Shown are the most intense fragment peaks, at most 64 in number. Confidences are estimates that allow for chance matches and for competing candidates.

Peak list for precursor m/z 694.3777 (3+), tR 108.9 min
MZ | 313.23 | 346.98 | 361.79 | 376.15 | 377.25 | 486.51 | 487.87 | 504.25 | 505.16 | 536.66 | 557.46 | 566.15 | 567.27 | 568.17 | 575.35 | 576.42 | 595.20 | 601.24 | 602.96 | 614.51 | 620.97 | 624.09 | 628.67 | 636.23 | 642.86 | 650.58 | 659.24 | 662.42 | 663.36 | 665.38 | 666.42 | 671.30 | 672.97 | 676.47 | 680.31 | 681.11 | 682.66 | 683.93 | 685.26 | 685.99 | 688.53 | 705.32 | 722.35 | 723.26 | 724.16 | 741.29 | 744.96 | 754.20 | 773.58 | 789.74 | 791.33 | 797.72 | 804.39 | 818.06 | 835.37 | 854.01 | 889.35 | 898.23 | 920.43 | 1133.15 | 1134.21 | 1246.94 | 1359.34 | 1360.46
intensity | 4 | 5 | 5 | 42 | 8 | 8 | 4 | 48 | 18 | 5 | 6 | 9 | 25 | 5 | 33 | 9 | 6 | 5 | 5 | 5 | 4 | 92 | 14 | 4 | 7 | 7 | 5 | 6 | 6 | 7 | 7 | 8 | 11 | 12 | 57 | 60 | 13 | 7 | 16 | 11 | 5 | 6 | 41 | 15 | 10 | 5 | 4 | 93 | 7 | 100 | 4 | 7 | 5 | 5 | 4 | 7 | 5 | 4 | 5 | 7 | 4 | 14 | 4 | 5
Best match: [TMT6plex]-ESGSEGLDELIFAQK[TMT6plex] (very strong, 99%)
Mods: a TMT 6/10/11-plex tag on the N-terminus and a TMT 6/10/11-plex tag on K15 | Backbone bonds with an ion: 7 of 14 | Protein: Cytosolic non-specific dipeptidase (Cndp2, Q9D1A2) | Species: Mus musculus
Matched peaks:
789.74  y12(2+) or b13(2+)
754.20  b12(2+)
624.09  b10(2+)
680.31  b11(2+)
504.25  y2
376.15  y1
722.35  y4
575.35  y3
567.27  b9(2+)
505.16  y2 iso1
723.26  y4 iso1
672.97  y10-18(2+)
576.42  y3 iso1
377.25  y1 iso1
705.32  y4-17
889.35  b7
361.79  y4(2+)
835.37  y5

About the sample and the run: The sample comes from Mus musculus. The sample: material: jejunal tissue. Digestion enzyme: trypsin. MS/MS on Orbitrap Fusion Lumos, fragmentation by CID. Fragment masses are of low resolution, good to about 0.5 m/z.